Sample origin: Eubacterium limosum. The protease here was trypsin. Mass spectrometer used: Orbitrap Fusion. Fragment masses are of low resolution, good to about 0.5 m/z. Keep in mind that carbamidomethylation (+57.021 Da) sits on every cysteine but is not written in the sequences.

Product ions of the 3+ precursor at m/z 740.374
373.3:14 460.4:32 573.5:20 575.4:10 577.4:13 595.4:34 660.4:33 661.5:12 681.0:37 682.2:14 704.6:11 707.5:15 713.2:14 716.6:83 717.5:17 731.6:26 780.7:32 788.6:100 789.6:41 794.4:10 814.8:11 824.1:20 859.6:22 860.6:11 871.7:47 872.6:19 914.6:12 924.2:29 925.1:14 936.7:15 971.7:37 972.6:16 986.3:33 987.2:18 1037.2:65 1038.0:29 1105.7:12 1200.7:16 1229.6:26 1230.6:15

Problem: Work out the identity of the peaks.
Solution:
y3 +LLK 373.3
y4 +S 460.4
y5 +I 573.5
y6 +S 660.4
y7 +A 731.6
y8 +G 788.6
y9 +A 859.6
y11 +DM 1105.7
y18^2 936.7
y19^2 +V 986.3
b8 914.6
b11 +SID 1229.6
b12^2 +M 681.0
b13^2 +A 716.6
b15^2 +GA 780.7
b16^2 +S 824.1
b18^2 +IS 924.2
b20^2 +LL 1037.2
y12-H2O 1200.7
b13-H2O^2 707.5
b17-H2O^2 871.7
b19-H2O^2 971.7
y6+i 661.5
y8+i 789.6
y9+i 860.6
b11+i 1230.6

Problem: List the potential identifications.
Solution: TFVGNYMTSIDMAGASISLLK
Assignment confidence: firm, 99%

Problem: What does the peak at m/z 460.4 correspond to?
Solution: Assignment for m/z 460.4: y4, i.e. the last 4 residues (SLLK), charge 1+.

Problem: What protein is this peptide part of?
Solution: phosphoenolpyruvate--glycerone phosphotransferase (dhaK, A0AAC9W3S7), residues 289 to 309 (shared; other genes: 1).

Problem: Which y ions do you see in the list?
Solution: y3, y4, y5, y6, y7, y8, y9, y11, y18 and y19.